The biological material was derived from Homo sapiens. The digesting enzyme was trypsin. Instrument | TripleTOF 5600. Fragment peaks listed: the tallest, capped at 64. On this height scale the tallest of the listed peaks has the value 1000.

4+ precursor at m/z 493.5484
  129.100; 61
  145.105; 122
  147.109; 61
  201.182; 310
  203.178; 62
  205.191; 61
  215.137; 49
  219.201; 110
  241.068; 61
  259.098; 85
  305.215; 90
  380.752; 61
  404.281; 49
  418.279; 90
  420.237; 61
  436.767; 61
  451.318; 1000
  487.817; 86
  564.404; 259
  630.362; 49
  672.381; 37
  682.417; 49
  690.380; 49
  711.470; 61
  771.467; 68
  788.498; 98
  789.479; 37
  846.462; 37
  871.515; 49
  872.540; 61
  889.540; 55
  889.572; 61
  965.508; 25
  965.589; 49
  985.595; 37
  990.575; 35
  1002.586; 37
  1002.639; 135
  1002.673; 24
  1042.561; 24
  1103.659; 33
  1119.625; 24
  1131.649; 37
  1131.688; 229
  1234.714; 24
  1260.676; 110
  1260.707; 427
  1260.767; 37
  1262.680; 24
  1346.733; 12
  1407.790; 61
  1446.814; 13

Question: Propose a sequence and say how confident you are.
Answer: (itraq8)-DRLVTLEEFLK(itraq8) (99%)

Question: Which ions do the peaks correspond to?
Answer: 451.318 (y1) | 1260.707 (b8) | 564.404 (y2) | 1002.639 (b6) | 788.498 (b4) | 305.215 (whole tag) | 771.467 (b4-NH3) | 711.470 (y3) | 420.237 (b1) | 436.767 (b5-NH3 2+) | 1407.790 (b9) | 889.540 (b5) | 215.137 (int TL) | 871.515 (b5-H2O) | 985.595 (b6-NH3) | 1131.649 (b7)